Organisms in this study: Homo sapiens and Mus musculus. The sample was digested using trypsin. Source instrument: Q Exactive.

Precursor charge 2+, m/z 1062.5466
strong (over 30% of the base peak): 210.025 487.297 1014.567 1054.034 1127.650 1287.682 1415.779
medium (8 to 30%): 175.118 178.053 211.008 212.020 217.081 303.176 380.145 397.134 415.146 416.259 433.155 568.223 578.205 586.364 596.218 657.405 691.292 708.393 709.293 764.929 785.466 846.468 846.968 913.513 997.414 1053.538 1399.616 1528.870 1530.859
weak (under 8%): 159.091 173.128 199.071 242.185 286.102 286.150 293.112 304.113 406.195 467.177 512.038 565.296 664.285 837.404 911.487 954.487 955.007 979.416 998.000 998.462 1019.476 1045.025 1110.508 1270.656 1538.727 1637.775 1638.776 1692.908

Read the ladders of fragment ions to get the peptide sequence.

At charge 2+, a precursor m/z of 1062.5466 gives a neutral mass of 2123.079 Da.

y series, read from the C-terminus, starting from water plus a proton (19.018):
y1 175.118: +156.100 = R
y2 303.176: +128.058 = Q
y3 416.259: +113.083 = L/I
y4 487.297: +71.038 = A
y5 586.364: +99.067 = V
y6 657.405: +71.041 = A
y7 785.466: +128.061 = Q
y8 913.513: +128.047 = Q
y9 1014.567: +101.054 = T
y10 1127.650: +113.083 = L/I
y11 1287.682: +160.032 = C(+57.02)
y12 1415.779: +128.097 = K
y13 1528.870: +113.091 = L/I
What is left from the last y ion to MH+: 595.22 = an unresolved gap

b ladder from the N-terminus, baseline proton = 1.007:
b2 217.081: +216.074 = a gap that fits D + T, or E + S (order open)
b3 304.113: +87.032 = S
b4 433.155: +129.042 = E
b5 596.218: +163.063 = Y
b6 709.293: +113.075 = L/I
b7 837.404: +128.111 = K
b9 1110.508: +273.104 = a gap that fits C(+57.02) + L/I, or S + W (order open)
b? 1538.727: +428.219 = an unresolved gap

So far the sequence reads <gap 216.074>SEYLKC[Carbamidomethyl]LTQQAVALQR, with masses in place of the unread parts. Mass does not tell L from I, so L stands for either.

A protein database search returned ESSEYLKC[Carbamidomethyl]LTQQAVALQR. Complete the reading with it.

- ES: calculated 216.075, observed 216.074
The whole peptide comes to 2123.068 Da, against 2123.079 measured.

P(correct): 99%
Interpreted peaks:
ion	m/z
y1	175.118
b2-H2O	199.071
b2	217.081
int(LK)	242.185
b3-H2O	286.102
y2-NH3	286.150
int(EY)	293.112
y2	303.176
b3	304.113
int(SEY)	380.145
int(EYL)	406.195
b4-H2O	415.146
y3	416.259
b4	433.155
int(SSEY)	467.177
y4	487.297
a5	568.223
b5-H2O	578.205
y5	586.364
b5	596.218
y6	657.405
b6-H2O	691.292
y12++	708.393
b6	709.293
y13++	764.929
y7	785.466
b7	837.404
y14++	846.468
y14++ iso1	846.968
y8	913.513
y16++	954.487
b8-H2O	979.416
b8	997.414
y9	1014.567
precursor-H2O++	1053.538
precursor-NH3++	1054.034
b9	1110.508
y10	1127.650
y11-NH3	1270.656
y11	1287.682
y12	1415.779
y13	1528.870
b13	1538.727
b14	1637.775
b14 iso1	1638.776